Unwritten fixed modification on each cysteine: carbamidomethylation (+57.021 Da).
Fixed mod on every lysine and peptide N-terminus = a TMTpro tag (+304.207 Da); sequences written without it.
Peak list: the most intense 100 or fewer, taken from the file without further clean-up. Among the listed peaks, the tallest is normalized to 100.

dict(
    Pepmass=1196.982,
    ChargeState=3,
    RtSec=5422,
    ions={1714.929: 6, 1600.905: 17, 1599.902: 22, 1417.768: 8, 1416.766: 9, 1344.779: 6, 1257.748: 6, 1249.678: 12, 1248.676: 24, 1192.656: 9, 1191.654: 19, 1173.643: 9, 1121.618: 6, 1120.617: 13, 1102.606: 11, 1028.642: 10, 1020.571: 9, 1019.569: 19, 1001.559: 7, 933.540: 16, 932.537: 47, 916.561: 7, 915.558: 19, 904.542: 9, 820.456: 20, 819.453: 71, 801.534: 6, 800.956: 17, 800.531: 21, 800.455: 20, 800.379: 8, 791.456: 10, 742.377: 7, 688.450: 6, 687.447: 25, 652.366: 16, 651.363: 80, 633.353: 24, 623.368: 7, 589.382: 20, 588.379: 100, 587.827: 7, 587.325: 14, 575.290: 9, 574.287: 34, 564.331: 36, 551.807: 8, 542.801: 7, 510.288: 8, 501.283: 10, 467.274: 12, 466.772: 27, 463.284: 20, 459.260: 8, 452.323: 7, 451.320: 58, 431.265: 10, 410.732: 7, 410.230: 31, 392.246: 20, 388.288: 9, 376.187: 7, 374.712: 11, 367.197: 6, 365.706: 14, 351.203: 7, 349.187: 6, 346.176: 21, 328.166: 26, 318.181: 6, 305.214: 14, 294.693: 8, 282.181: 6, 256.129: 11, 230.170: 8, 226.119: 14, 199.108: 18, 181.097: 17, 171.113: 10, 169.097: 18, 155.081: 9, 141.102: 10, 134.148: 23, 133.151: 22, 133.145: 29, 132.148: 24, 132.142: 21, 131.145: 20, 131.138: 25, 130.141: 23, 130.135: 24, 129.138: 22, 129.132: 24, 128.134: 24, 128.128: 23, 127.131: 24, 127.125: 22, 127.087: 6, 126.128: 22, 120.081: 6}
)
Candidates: {"SATSPALSTAGPAPTFIDPASSTQLDLVHK": 0.99}
Modified residues: only the fixed ones
Intensity explained: 88%
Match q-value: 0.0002
Protein match: Rho family-interacting cell polarization regulator 1 (Ripor1, Q4FZU8)
Residues: 502-531
Order not shown by the fragments: P5-A6, P12-A13, P14-I17, P19-S21, T23-Q24
Peaks accounted for:
120.081	immonium F
126.128	reporter
127.087	internal GP-CO
127.125	reporter
127.131	reporter
128.128	reporter
128.134	reporter
129.132	reporter
129.138	reporter
130.135	reporter
130.141	reporter
131.138	reporter
131.145	reporter
132.142	reporter
132.148	reporter
133.145	reporter
133.151	reporter
134.148	reporter
141.102	internal PA-CO
155.081	internal GP
169.097	internal PA
171.113	internal PT-CO
181.097	internal PT-H2O
199.108	internal PT
226.119	internal AGP
256.129	internal SPA
282.181	internal PAL
294.693	y2²⁺
305.214	intact tag
328.166	internal PTF-H2O
346.176	internal PTF
367.197	internal PAPT
376.187	internal FID
392.246	b1
451.320	y1
452.323	y1 M+1
459.260	internal PTFI
463.284	b2
564.331	b3
574.287	internal PTFID
575.290	internal PTFID M+1
588.379	y2
589.382	y2 M+1
623.368	a4
633.353	b4-H2O
651.363	b4
652.366	b4 M+1
687.447	y3
688.450	y3 M+1
791.456	y12-H2O²⁺
800.455	y12²⁺
800.531	y4
800.956	y12²⁺ M+1
801.534	y4 M+1
819.453	b6
820.456	b6 M+1
904.542	a7
915.558	y5
916.561	y5 M+1
932.537	b7
933.540	b7 M+1
1001.559	b8-H2O
1019.569	b8
1020.571	b8 M+1
1028.642	y6
1102.606	b9-H2O
1120.617	b9
1121.618	b9 M+1
1173.643	b10-H2O
1191.654	b10
1192.656	b10 M+1
1248.676	b11
1249.678	b11 M+1
1257.748	y8
1344.779	y9
1416.766	b13
1417.768	b13 M+1
1599.902	y12
1600.905	y12 M+1
1714.929	y13

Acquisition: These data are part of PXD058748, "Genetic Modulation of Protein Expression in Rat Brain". The sample was obtained from Rattus norvegicus. The sample: material: whole brain. The digest was prepared with trypsin. Acquisition details: instrument Orbitrap Fusion, fragmentation HCD.